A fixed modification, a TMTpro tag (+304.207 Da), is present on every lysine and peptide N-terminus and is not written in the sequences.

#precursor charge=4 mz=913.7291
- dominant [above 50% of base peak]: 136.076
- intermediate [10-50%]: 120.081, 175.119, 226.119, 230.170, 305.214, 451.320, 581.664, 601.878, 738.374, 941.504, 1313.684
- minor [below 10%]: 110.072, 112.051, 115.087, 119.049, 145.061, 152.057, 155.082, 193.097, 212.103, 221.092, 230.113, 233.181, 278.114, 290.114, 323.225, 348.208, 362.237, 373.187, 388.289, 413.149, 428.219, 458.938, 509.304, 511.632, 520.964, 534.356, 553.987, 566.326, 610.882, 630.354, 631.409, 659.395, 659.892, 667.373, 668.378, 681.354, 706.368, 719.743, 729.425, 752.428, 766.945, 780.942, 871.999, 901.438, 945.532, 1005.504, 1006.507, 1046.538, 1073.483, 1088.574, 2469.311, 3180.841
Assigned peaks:
175.12	y1 +R
1005.50	y9
1046.54	y19^2
362.24	b1 +G
601.88	b6^2
659.40	b7^2 +N(deam)
458.94	b8^3 +G
780.94	b9^2 +W
520.96	b9^3
553.99	b10^3 +V
630.35	b12^3 +TQ
729.43	y7-64
941.50	y9-64
1088.57	y10-64
1313.68	y12-64
872.00	b11-18^2
373.19	int. PQF
110.07	imm H
120.08	imm F
305.21	cleaved tag
659.89	b7^2 iso1
1006.51	y9 iso1
Best candidate: GTLKGHN(deam)GWVTQIATTPQFPDM(ox)ILSASR
Confidence in the match: low, 60%
Other contenders: -

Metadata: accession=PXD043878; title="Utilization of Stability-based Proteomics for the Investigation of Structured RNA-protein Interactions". The sample is from Homo sapiens. Sample conditions: strain: LNCaP; material: nuclear lysate. Digested with trypsin. Fragmentation: HCD; instrument: Orbitrap Exploris 480.